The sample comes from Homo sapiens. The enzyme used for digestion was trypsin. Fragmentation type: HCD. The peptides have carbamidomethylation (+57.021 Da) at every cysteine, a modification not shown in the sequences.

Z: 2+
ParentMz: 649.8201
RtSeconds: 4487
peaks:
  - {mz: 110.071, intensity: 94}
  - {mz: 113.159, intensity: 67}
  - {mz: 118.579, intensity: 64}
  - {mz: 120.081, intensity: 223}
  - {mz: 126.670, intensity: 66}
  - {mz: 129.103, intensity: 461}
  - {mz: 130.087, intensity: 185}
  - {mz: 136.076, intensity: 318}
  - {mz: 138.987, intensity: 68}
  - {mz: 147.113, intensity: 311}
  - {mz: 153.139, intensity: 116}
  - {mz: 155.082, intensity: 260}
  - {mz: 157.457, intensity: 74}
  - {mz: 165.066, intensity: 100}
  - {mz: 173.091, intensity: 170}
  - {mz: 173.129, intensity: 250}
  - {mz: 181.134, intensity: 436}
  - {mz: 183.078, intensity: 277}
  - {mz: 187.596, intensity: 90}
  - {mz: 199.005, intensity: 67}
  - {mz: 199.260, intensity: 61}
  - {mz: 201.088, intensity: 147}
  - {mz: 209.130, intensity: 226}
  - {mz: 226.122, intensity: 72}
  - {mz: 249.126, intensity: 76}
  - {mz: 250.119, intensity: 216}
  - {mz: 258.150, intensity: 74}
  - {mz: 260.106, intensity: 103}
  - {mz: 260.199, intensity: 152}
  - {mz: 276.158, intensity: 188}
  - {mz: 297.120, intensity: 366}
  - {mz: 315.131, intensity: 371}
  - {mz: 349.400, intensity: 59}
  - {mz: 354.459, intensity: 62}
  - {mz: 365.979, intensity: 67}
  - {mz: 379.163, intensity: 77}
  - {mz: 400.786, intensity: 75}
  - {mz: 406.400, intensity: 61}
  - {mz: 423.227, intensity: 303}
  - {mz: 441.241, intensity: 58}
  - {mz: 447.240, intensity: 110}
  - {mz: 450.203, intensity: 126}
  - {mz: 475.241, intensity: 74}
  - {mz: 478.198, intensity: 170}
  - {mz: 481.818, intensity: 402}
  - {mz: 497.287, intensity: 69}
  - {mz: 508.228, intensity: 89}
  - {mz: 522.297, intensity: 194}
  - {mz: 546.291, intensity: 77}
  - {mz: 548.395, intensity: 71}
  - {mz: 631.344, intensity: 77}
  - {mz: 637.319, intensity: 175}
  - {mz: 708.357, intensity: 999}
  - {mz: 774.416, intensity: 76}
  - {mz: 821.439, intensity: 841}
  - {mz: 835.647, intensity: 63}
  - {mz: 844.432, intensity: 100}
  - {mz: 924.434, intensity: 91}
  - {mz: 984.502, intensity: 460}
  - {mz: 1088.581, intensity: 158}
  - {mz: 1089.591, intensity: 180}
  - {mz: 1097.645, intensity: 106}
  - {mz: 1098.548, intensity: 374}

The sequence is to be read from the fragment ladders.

With a charge of 2+, the precursor at m/z 649.8201 amounts to 1297.626 Da as a neutral molecule.

y series read C-terminus first; origin at water plus a proton (19.018):
y1 147.113: +128.095 = K
y2 276.158: +129.045 = E
y3 423.227: +147.069 = F
y4 522.297: +99.070 = V
y5 637.319: +115.022 = D
y6 708.357: +71.038 = A
y7 821.439: +113.082 = L/I
y8 984.502: +163.063 = Y
y9 1098.548: +114.046 = N
Between the last y ion and the whole peptide (MH+): 200.08 = possibly A + E (order not shown)

b series from the N-terminal end, starting value H+ (1.007):
b2 201.088: +200.081 = possibly A + E (order not shown)
b3 315.131: +114.043 = N
b4 478.198: +163.067 = Y

These singly charged ions give only part of the sequence: [200.081 Da]NYLADVFEK. I and L are not distinguished.

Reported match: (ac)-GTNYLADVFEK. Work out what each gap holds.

- (ac)-GT: calculated 200.080, observed 200.081
Calculated mass 1297.619 Da; observed 1297.626 Da.

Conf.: 99%
Fragment annotation: y6 at 708.36, y7 at 821.44, y1-18 at 129.10, y8 at 984.50, y9 at 1098.55, b3 at 315.13, b3-18 at 297.12, imm. Y at 136.08, y1 at 147.11, y3 at 423.23, b2-18 at 183.08, imm. F at 120.08, y4 at 522.30, y2 at 276.16, y1-17 at 130.09, y5 at 637.32, a2 at 173.09, b4 at 478.20, b2 at 201.09, a4 at 450.20, int(TNY) at 379.16, y2-18 at 258.15